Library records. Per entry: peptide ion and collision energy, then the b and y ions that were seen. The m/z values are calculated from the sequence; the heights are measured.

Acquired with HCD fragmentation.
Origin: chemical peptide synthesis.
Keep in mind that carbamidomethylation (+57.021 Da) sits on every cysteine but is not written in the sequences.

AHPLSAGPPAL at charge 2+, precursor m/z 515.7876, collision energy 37
132.102=12 = y(1)
203.139=5 = y(2)
209.103=40 = b(2)
289.158=1 = b(6)++
300.192=17 = y(3)
306.156=3 = b(3)
317.669=5 = b(7)++
366.195=8 = b(8)++
397.245=17 = y(4)
414.722=7 = b(9)++
419.240=5 = b(4)
506.272=5 = b(5)
577.309=3 = b(6)
634.331=100 = b(7)
731.383=5 = b(8)
828.436=1 = b(9)
899.473=5 = b(10)

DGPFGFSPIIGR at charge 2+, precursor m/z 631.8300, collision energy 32
175.119=3 = y(1)
232.140=11 = y(2)
270.108=16 = b(3)
345.224=5 = y(3)
417.177=2 = b(4)
458.309=1 = y(4)
474.198=5 = b(5)
545.806=14 = y(10)++
555.361=32 = y(5)
574.317=2 = y(11)++
621.267=3 = b(6)
642.393=47 = y(6)
708.299=1 = b(7)
789.462=37 = y(7)
846.483=100 = y(8)
993.552=30 = y(9)
1090.604=1 = y(10)

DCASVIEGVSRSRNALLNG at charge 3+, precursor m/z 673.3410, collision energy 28
190.082=4 = y(2)
276.065=29 = b(2)
347.102=11 = b(3)
434.134=4 = b(4)
593.836=1 = y(11)++
622.347=13 = y(12)++
686.868=15 = y(13)++
743.410=40 = y(14)++
792.944=25 = y(15)++
836.460=81 = y(16)++
858.428=4 = b(16)++
871.979=100 = y(17)++
914.970=9 = b(17)++

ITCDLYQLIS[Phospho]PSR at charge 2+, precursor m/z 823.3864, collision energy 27
175.119=15 = y(1)
215.139=34 = b(2)
359.204=68 = y(3)
490.197=65 = b(4)
526.202=100 = y(4)
603.281=32 = b(5)
639.286=45 = y(5)
716.321=23 = y(11)++
752.370=72 = y(6)
766.344=34 = b(6)
766.844=30 = y(12)++
880.429=19 = y(7)
894.403=32 = b(7)
1007.487=42 = b(8)
1043.492=96 = y(8)
1156.576=22 = y(9)
1271.603=34 = y(10)
1431.634=20 = y(11)

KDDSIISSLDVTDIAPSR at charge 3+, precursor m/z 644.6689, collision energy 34
175.119=26 = y(1)
180.106=3 = y(3)++
244.129=7 = b(2)
262.151=2 = y(2)
336.682=6 = b(6)++
359.156=5 = b(3)
359.204=61 = y(3)
380.203=2 = y(7)++
430.241=82 = y(4)
446.188=3 = b(4)
480.256=2 = b(9)++
537.769=3 = b(10)++
543.325=78 = y(5)
559.272=36 = b(5)
637.827=5 = b(12)++
658.352=77 = y(6)
672.356=36 = b(6)
759.388=100 = b(7)
846.420=18 = b(8)
858.468=17 = y(8)
959.504=7 = b(9)
973.495=27 = y(9)
1074.531=46 = b(10)
1086.579=2 = y(10)
1173.600=6 = b(11)
1389.674=5 = b(13)

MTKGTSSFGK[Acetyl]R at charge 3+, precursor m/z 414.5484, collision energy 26
175.119=10 = y(1)
201.627=4 = y(3)++
233.095=3 = b(2)
275.161=20 = y(4)++
318.677=1 = y(5)++
345.224=6 = y(2)
402.246=100 = y(3)
505.275=12 = y(9)++
519.260=2 = b(5)
549.314=51 = y(4)
555.799=30 = y(10)++
606.292=4 = b(6)
636.346=15 = y(5)
693.324=11 = b(7)
723.378=5 = y(6)
824.426=1 = y(7)
881.448=18 = y(8)

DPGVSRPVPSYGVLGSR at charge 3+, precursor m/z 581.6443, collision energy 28
175.119=2 = y(1)
213.087=19 = b(2)
216.632=2 = y(4)++
262.151=2 = y(2)
266.166=2 = y(5)++
270.108=27 = b(3)
306.659=4 = b(6)++
319.172=23 = y(3)
355.185=4 = b(7)++
369.177=11 = b(4)
376.208=4 = y(7)++
404.719=11 = b(8)++
432.257=34 = y(4)
453.246=4 = b(9)++
456.209=2 = b(5)
468.251=32 = y(9)++
496.762=6 = b(10)++
531.325=10 = y(5)
578.293=3 = b(11)++
588.346=48 = y(6)
606.804=13 = b(12)++
612.310=4 = b(6)
644.362=5 = y(12)++
656.338=4 = b(13)++
687.878=100 = y(13)++
737.412=21 = y(14)++
751.410=18 = y(7)
765.923=100 = y(15)++
808.431=27 = b(8)
814.449=2 = y(16)++
838.442=16 = y(8)
935.495=20 = y(9)
992.516=9 = b(10)
1131.616=3 = y(11)
1155.579=2 = b(11)
1212.601=6 = b(12)
1311.669=2 = b(13)

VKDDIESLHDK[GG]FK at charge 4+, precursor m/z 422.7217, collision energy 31
147.113=34 = y(1)
228.171=11 = b(2)
229.616=28 = b(4)++
294.181=20 = y(2)
343.198=11 = b(3)
394.706=100 = y(5)++
451.248=23 = y(6)++
458.225=88 = b(4)
494.764=61 = y(7)++
530.270=17 = y(12)+++
536.319=31 = y(3)
559.285=39 = y(8)++
571.309=15 = b(5)
615.828=5 = y(9)++
651.346=63 = y(4)
730.854=12 = y(11)++
788.405=49 = y(5)
988.521=6 = y(7)

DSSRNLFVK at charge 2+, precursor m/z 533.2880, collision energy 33
147.113=100 = y(1)
203.066=9 = b(2)
246.181=34 = y(2)
280.625=1 = b(5)++
337.167=16 = b(6)++
393.250=6 = y(3)
410.701=8 = b(7)++
432.259=4 = y(7)++
446.199=4 = b(4)
460.235=1 = b(8)++
475.775=40 = y(8)++
560.242=10 = b(5)
620.377=1 = y(5)
673.326=44 = b(6)
820.395=66 = b(7)
863.510=2 = y(7)
919.463=35 = b(8)

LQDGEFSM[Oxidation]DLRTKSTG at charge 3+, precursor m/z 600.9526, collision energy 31
177.087=4 = y(2)
242.150=45 = b(2)
264.119=2 = y(3)
325.185=1 = y(6)++
357.177=10 = b(3)
381.727=11 = y(7)++
392.214=2 = y(4)
439.241=3 = y(8)++
493.262=5 = y(5)
512.758=5 = y(9)++
556.274=22 = y(10)++
629.808=36 = y(11)++
649.363=7 = y(6)
694.330=7 = y(12)++
705.322=3 = b(12)++
722.840=37 = y(13)++
762.447=7 = y(7)
780.354=100 = y(14)++
812.885=3 = b(14)++
844.383=12 = y(15)++
877.474=6 = y(8)
1024.509=4 = y(9)
1111.541=8 = y(10)
1258.610=3 = y(11)